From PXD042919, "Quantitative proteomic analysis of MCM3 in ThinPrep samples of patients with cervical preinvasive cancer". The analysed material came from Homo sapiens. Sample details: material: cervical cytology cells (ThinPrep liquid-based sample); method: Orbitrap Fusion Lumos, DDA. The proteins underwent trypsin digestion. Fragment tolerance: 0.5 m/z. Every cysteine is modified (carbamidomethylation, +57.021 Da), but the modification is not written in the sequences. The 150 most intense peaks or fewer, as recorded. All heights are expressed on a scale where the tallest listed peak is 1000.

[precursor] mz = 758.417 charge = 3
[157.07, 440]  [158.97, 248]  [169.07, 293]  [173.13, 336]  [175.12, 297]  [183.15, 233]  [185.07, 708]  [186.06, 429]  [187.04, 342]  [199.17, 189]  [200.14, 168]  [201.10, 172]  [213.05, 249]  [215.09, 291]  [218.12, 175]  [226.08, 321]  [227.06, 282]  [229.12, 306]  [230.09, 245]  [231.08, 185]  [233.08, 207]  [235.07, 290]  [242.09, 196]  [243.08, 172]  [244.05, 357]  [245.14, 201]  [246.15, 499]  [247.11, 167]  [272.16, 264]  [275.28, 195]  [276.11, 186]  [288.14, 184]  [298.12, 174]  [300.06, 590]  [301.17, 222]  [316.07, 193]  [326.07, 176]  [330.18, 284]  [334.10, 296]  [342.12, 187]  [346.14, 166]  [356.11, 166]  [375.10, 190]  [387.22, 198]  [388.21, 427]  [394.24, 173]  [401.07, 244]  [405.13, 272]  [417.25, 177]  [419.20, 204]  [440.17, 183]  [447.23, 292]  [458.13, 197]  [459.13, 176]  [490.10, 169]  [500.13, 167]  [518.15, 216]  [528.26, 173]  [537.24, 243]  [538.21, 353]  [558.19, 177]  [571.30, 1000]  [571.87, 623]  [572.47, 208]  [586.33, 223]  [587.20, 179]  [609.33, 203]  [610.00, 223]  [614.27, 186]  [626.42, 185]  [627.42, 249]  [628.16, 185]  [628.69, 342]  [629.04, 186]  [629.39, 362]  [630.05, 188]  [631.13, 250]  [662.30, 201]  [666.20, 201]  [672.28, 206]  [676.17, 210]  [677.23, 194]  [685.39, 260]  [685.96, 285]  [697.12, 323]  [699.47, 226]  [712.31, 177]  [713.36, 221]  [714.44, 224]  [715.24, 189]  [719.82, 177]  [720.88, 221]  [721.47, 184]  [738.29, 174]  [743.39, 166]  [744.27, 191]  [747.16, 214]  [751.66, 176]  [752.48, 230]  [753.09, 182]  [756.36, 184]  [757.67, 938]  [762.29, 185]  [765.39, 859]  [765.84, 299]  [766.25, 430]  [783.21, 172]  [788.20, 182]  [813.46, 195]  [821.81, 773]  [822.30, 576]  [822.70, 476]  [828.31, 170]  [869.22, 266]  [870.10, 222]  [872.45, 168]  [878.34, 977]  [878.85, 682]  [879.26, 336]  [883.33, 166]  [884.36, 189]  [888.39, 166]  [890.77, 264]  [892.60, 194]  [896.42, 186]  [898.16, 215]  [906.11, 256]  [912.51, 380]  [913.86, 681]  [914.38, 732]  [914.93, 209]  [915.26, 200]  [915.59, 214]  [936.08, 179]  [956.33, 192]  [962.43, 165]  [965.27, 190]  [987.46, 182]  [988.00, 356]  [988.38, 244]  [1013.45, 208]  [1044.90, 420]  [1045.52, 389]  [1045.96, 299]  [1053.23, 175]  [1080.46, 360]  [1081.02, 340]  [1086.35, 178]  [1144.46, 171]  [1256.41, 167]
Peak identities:
y1 +R	175.12
y2 +A	246.15
y3 +E	375.10
y6 +PVT	672.28
y10^2+	571.30
y11^2+ +D	628.69
y12^2+ +L	685.39
y13^2+ +C	765.39
y14^2+ +L	821.81
y15^2+ +L	878.34
y16^2+ +A	914.38
y17^2+ +F	988.00
y18^2+ +D	1044.90
y18^3+	697.12
y19^2+ +A	1080.46
b2 +LA	185.07
b3 +D	300.06
b4 +F	447.23
b5 +A	518.15
b7 +LL	744.27
a3	272.16
a2 or y1-H2O	157.07
Putative peptide: LADFALLCLDGKRKPVTEAR
Confidence in the match: 99%
Modifications: only the fixed ones
Formula: C100H169N29O29S
Calculated monoisotopic mass: 2272.2362 Da
Bonds covered: 14 of 19
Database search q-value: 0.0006
Organism: Homo sapiens
Neutral mass: 2272.229 Da